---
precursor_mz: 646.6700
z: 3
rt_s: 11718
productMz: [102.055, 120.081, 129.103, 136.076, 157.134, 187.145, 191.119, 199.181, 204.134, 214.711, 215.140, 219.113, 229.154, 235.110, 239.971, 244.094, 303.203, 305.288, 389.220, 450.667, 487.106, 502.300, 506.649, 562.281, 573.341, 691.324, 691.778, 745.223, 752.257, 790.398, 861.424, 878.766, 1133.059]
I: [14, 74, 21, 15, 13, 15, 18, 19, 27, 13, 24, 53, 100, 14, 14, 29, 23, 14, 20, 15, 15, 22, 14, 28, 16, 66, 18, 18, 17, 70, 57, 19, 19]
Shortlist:
1. FALGIFAIN(+0.98)EAVESGDVGK | 0.55
2. FALGIFAINEAVESGDVGK with an M+1 precursor | 0.45
The extra dalton could be deamidation or an isotope peak.
Taxon: Homo sapiens
Fragment annotation for the first candidate:
102.055	immonium E
120.081	immonium F
129.103	y1-H2O
191.119	a2
204.134	y2
219.113	b2
303.203	y3
389.220	b4
502.300	b5
562.281	y6
691.324	y7
790.398	y8
861.424	y9

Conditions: Taxon: Homo sapiens. Conditions of this sample: strain: MCF7; material: cell line. The digesting enzyme was trypsin. Tandem mass spectra were obtained by HCD.